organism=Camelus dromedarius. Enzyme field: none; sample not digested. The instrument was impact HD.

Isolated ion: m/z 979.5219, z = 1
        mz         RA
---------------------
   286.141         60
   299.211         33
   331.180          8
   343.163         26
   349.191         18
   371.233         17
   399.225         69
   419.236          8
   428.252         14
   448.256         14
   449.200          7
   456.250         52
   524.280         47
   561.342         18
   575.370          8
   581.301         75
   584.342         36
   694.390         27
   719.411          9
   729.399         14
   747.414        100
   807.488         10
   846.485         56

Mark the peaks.
y4 at 524.280, y5 at 581.301, y6 at 694.390, y7 at 807.488, b3 at 286.141, b4 at 399.225, b5 at 456.250, b6 at 584.342, b7 at 747.414, b8 at 846.485, b7-H2O at 729.399, a4 at 371.233, a5 at 428.252, a7 at 719.411, internal LGK at 299.211, internal GKY at 349.191, internal GKYV at 448.256

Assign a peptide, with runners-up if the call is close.
* GDILGKYVD | confident

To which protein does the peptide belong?
10 kDa heat shock protein, mitochondrial (Cadr_000007272, A0A5N4E5W2), residues 94 to 102.

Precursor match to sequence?
A theoretical m/z of 979.5095 puts the error at +12.7 ppm.

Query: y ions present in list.
y4, y5, y6 and y7.